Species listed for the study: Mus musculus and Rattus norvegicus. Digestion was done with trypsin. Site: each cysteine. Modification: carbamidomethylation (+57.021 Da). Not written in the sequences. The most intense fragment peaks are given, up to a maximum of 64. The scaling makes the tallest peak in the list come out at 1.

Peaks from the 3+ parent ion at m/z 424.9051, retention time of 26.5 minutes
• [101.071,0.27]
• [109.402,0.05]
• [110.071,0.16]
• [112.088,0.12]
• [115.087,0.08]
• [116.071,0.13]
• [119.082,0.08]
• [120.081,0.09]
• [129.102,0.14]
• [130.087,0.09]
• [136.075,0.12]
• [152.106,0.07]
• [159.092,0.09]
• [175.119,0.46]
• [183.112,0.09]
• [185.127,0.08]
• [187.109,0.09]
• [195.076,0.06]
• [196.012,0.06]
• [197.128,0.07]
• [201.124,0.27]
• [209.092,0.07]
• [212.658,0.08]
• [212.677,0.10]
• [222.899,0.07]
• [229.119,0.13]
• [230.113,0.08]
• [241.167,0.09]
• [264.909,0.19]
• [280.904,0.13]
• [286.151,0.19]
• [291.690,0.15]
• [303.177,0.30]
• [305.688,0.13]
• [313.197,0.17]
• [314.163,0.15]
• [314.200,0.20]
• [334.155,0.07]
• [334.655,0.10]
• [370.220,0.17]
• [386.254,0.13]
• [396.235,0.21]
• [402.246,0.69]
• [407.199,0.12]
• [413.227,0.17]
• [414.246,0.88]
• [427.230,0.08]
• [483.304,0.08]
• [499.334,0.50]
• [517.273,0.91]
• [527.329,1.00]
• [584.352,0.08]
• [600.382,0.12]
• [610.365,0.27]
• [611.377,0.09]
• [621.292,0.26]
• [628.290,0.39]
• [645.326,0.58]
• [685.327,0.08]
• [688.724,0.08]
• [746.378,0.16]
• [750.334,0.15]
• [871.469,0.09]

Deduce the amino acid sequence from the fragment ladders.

Given a precursor m/z of 424.9051 and a charge of 3+, the neutral mass equals 1271.693 Da.

Starting from water plus a proton (19.018), the y series reads from the C-terminus:
y1 175.119: +156.101 = R
y2 303.177: +128.058 = Q
y3 402.246: +99.069 = V
y4 517.273: +115.027 = D
y5 645.326: +128.053 = Q
y6 746.378: +101.052 = T
End of the y ladder to MH+: 526.32 = residues not identified by this step

b ladder, starting at 1.007 for a proton, read from the N-terminus:
b? 313.197: +312.190 = a gap consistent with R + R
b? 414.246: +101.049 = T
b? 527.329: +113.083 = L/I
b? 871.469: +344.140 = residues not identified by this step
Last b ion to MH+ minus water: 383.22 = residues not identified by this step

Together the steps give {312.190}TLTQDVQR, with each open stretch written as its mass. Read L as L or I.

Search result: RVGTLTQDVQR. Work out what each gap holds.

RVG accounts for the 312.190 gap (calc. 312.191).
The peptide's calculated mass is 1271.695 Da.

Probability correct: 99%
Assigned peaks: b5 527.329, y4 517.273, b4 414.246, y3 402.246, y5 645.326, a5 499.334, y1 175.119, y2 303.177, imm Q 101.071, b6-H2O 610.365, b4-H2O 396.235, y2-NH3 286.151, b3 313.197, y6 746.378, y5-H2O^2+ 314.163, a4 386.254, b6-H2O^2+ 305.688, imm R-NH3 112.088, b2-NH3^2+ 120.081, b8 871.469, TQ internal 230.113, b8-H2O^2+ 427.230